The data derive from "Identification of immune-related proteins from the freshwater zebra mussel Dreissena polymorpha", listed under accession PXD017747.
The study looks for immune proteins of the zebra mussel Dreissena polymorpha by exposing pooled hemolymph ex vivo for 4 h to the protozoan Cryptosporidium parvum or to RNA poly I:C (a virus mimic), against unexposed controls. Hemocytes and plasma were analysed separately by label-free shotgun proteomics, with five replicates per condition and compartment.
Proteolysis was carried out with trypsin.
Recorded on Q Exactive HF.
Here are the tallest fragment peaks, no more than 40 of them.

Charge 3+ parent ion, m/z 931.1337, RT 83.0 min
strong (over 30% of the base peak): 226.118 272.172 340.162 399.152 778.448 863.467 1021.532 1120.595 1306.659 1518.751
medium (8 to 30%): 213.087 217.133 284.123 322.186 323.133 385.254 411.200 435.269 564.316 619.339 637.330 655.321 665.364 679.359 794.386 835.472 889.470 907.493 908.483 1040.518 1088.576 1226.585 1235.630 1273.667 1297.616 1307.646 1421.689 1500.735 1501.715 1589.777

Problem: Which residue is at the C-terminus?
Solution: Arginine, symbol R.

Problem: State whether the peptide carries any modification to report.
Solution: No reportable modification.

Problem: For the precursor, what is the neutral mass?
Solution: Applying (m/z − 1.00728) × 3 yields 2790.379 Da.

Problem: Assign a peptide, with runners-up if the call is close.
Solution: KLTFEPFPQNAPDADVNELTELFR
ID confidence: 99%

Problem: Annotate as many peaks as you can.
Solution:
m/z 213.087: int PD
m/z 226.118: int PQ
m/z 284.123: int APD
m/z 322.186: y2+
m/z 340.162: int PQN
m/z 399.152: int PDAD
m/z 411.200: int PQNA
m/z 435.269: y3+
m/z 564.316: y4+
m/z 619.339: b5+
m/z 637.330: b11++
m/z 655.321: int PFPQNA
m/z 665.364: y5+
m/z 778.448: y6+
m/z 835.472: a7+
m/z 863.467: b7+
m/z 889.470: y7-H2O+
m/z 907.493: y7+
m/z 1021.532: y8+
m/z 1088.576: b9+
m/z 1120.595: y9+
m/z 1226.585: b22-H2O++
m/z 1235.630: y10+
m/z 1273.667: b11+
m/z 1306.659: y11+
m/z 1421.689: y12+
m/z 1500.735: y13-H2O+
m/z 1501.715: y13-NH3+
m/z 1518.751: y13+
m/z 1589.777: y14+

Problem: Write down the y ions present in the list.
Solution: y2, y3, y4, y5, y6, y7, y8, y9, y10, y11, y12, y13 and y14.